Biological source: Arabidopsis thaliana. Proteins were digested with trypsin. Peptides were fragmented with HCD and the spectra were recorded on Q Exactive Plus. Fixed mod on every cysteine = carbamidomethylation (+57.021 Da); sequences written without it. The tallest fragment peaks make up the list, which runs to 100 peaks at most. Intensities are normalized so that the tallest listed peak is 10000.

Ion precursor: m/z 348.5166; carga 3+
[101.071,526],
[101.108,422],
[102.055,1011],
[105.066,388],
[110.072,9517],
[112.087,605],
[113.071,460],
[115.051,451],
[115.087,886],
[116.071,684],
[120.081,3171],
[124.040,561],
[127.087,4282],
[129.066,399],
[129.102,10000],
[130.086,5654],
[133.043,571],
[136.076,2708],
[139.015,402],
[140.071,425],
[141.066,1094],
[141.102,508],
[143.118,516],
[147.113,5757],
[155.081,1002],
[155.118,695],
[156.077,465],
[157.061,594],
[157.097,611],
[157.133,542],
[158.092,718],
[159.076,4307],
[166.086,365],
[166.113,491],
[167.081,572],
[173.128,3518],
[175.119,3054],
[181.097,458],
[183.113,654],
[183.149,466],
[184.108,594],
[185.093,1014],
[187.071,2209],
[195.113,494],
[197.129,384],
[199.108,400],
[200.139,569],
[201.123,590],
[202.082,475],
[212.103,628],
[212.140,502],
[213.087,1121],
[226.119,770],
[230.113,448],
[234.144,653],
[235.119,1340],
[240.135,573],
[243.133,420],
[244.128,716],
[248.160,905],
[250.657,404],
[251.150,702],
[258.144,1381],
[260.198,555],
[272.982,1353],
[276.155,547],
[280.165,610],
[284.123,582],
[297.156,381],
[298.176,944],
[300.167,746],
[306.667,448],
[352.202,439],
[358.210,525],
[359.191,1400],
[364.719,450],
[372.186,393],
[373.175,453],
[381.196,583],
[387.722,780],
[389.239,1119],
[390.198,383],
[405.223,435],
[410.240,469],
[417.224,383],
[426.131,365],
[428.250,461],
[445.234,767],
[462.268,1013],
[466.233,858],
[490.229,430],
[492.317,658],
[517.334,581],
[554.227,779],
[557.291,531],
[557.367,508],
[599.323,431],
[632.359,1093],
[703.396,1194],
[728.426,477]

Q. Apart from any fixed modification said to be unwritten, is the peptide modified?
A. The answer is no.

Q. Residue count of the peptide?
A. 10 amino acid residues.

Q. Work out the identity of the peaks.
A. 147.11 [y(1) +K]; 276.16 [y(2) +E]; 389.24 [y(3) +L]; 517.33 [y(4) +K]; 632.36 [y(5) +D]; 703.40 [y(6) +A]; 352.20 [y(6)²⁺]; 387.72 [y(7)²⁺ +A]; 445.23 [y(8)²⁺ +D]; 297.16 [y(8)³⁺]; 155.08 [b(2) +GP]; 129.10 [y(1)-H2O]; 130.09 [y(1)-NH3]; 258.14 [y(2)-H2O]; 250.66 [y(4)-NH3²⁺]; 127.09 [a(2)]; 284.12 [internal PDA]; 428.25 [internal ADKL]; 101.11 [immonium K]; 102.06 [immonium E]

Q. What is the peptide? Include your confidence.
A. GPDAADKLEK [high, 99%]